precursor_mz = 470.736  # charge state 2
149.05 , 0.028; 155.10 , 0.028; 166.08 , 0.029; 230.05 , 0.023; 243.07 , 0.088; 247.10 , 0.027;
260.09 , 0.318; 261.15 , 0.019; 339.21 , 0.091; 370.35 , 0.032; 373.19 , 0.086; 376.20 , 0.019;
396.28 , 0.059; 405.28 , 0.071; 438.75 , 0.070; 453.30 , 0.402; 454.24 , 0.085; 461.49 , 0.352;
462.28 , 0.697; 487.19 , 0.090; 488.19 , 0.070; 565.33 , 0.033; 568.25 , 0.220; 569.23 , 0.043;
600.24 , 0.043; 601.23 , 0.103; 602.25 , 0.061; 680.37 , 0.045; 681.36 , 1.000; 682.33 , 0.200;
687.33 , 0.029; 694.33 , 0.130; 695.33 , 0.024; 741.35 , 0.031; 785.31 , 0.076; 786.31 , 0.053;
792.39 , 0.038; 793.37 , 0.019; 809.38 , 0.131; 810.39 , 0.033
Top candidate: MQLDNPSK[Label:13C(6)15N(2)]
Confidence: confident
Molecular formula: C32[13C]6H65N9[15N]2O14S
Theoretical neutral mass: 939.4575 Da
Intensity explained: 68%
Taxon: Homo sapiens
Neutral mass: 939.457 Da
Annotation: 155.10 [y1 +K[Label:13C(6)15N(2)]], 339.21 [y3 +PS], 453.30 [y4 +N], 568.25 [y5 +D], 681.36 [y6 +L], 809.38 [y7 +Q], 405.28 [y7²⁺], 260.09 [b2 +MQ], 373.19 [b3 +L], 488.19 [b4 +D], 602.25 [b5 +N], 786.31 [b7 +PS], 792.39 [y7-NH3], 243.07 [b2-NH3], 461.49 [precursor-H2O²⁺], 454.24 [y4 iso1], 569.23 [y5 iso1], 682.33 [y6 iso1], 793.37 [y7-NH3 iso1], 810.39 [y7 iso1]

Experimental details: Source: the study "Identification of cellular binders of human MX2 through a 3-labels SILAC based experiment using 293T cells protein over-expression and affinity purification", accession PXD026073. Sample: Homo sapiens. Peptides were generated by digestion with trypsin. Measured on LTQ Orbitrap Velos. Fragment tolerance: 0.5 m/z.